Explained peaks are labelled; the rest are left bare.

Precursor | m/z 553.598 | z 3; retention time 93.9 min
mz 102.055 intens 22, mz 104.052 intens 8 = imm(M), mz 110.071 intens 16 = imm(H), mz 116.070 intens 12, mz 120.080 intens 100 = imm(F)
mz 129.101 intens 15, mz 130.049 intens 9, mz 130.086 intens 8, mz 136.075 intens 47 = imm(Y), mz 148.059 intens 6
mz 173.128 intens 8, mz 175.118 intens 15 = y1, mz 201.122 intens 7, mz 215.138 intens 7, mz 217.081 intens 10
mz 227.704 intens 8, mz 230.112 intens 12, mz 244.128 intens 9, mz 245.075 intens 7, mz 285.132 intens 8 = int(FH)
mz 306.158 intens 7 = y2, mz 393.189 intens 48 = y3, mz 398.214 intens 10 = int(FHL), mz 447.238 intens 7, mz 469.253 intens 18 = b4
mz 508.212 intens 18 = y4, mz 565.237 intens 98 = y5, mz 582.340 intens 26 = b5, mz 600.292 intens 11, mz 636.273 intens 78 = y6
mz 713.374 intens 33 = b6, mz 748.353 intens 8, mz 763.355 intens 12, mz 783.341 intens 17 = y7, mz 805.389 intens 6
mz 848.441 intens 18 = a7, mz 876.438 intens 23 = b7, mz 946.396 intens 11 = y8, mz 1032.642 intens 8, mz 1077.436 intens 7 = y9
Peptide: LAFHLMYFAGDSMR
Assignment confidence: 99%
Modified residues: none; Formula: C76H111N19O19S2; Calculated mass: 1657.7745 Da; Bonds covered: 10 of 13; Taxon: Blautia producta; Precursor neutral mass: 1657.772 Da; Order taken from the database: L1-H4

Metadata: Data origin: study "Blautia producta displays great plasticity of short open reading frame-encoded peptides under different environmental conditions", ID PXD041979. Species of origin: Blautia producta ATCC 27340 = DSM 2950. Cells were lysed by freeze-thaw in guanidine buffer. Large proteins were depleted by ACN precipitation with NaCl/TFA (acidic) or TEAB (basic). Samples were trypsin-digested for bottom-up C18 nanoLC-MS/MS (Q Exactive Plus, DDA HCD) or run intact by top-down C4 LC-FAIMS-MS/MS (Orbitrap Fusion Lumos). Sample details: strain: DSM 2950; genome: CP039126; material: cells; time: exponential phase; medium: YCFA; extract: low-molecular-weight fraction, basic depletion (ACN/TEAB). The sample was digested using trypsin. Fragmented using HCD.